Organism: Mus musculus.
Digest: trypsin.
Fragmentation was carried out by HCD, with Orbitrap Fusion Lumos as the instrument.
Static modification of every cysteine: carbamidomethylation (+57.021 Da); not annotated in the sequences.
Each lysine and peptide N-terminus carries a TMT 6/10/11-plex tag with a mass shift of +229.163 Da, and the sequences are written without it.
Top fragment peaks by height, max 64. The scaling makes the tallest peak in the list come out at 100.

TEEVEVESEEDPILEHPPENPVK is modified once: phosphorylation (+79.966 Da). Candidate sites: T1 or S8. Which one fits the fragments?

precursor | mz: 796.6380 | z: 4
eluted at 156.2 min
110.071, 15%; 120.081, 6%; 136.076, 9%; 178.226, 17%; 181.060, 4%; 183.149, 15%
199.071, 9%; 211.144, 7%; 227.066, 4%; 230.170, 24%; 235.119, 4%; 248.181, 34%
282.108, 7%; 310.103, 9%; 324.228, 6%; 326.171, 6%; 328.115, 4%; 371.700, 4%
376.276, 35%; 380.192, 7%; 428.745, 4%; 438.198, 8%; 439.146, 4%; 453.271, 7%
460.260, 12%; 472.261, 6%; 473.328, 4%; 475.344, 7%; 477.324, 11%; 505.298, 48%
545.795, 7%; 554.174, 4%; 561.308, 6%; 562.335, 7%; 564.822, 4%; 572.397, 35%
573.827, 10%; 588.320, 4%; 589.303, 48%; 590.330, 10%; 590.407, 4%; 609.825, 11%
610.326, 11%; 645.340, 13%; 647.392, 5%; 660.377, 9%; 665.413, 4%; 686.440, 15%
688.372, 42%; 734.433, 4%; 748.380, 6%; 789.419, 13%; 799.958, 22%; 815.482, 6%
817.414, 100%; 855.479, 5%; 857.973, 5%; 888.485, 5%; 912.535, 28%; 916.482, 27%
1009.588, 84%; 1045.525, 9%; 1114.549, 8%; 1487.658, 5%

Evidence: b3 at 589.303, b4 at 688.372 and b5 at 817.414. Fits S8. Does not fit T1. The site turns out to be S8: TEEVEVES(+79.97)EEDPILEHPPENPVK.

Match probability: 99%
What each peak is: 110.07: imm. H; 183.15: int PI-CO; 211.14: int PI; 230.17: cleaved tag; 235.12: int HP; 324.23: int PIL; 326.17: int DPI; 376.28: y1; 380.19: int LEH; 438.20: int PPEN; 453.27: int PILE; 460.26: b2; 475.34: y2; 505.30: y7 2+; 561.31: a3; 564.82: y8-H2O 2+; 572.40: y3; 573.83: y8 2+; 589.30: b3; 590.33: int PILEH; 660.38: a4; 686.44: y4; 688.37: b4; 789.42: a5; 799.96: y12 2+; 815.48: y5; 817.41: b5; 888.49: a6; 912.54: y6; 916.48: b6; 1009.59: y7; 1045.53: b7; 1114.55: b8-H3PO4; 1487.66: b11-H3PO4